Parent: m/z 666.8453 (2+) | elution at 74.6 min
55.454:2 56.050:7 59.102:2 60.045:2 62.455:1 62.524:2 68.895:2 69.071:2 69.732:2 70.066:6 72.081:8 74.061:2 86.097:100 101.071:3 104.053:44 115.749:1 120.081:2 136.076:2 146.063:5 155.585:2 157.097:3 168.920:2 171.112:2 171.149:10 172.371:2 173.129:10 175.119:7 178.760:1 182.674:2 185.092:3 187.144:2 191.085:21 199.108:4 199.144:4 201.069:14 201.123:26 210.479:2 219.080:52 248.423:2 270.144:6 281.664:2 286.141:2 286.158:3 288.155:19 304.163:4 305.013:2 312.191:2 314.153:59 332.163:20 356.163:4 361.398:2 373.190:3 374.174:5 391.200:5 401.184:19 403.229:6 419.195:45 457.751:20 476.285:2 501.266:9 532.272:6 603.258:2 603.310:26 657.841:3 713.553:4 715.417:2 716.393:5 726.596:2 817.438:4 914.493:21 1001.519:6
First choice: MSISPTIAEVER
Confidence: confident
Elemental formula: C56H97N15O20S | Theoretical neutral mass: 1331.6755 Da | Intensity explained: 87% | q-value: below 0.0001 | Observed mass: 1331.676 Da
Interpreted peaks: 175.12: y1, 304.16: y2, 403.23: y3, 532.27: y4, 603.31: y5, 716.39: y6, 817.44: y7, 914.49: y8, 457.75: y8++, 1001.52: y9, 501.27: y9++, 219.08: b2, 332.16: b3, 419.20: b4, 201.07: b2-H2O, 314.15: b3-H2O, 401.18: b4-H2O, 191.09: a2, 391.20: a4, 657.84: parent-H2O++, 157.10: int. SP-CO, 171.11: int. PT-CO, 173.13: int. SI-CO, 185.09: int. SP, 199.11: int. PT, 201.12: int. SI, 270.14: int. SIS-H2O, 286.14: int. SPT, 288.16: int. SIS, 312.19: int. PTI, 60.05: imm(S), 70.07: imm(P), 72.08: imm(V), 74.06: imm(T), 86.10: imm(L/I), 104.05: imm(M)

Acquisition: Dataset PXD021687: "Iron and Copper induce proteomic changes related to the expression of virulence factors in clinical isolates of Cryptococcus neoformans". Sample species: Cryptococcus neoformans VNI. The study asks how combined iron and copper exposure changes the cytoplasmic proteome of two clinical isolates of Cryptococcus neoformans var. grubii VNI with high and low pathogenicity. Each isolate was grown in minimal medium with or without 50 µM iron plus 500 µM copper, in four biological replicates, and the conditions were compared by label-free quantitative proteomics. The sample: strain: clinical isolate 2807 (VNI); material: cytoplasmic protein extract of yeast cells; medium: minimal medium. Protein digestion was performed with trypsin. MS/MS acquired on Q Exactive HF.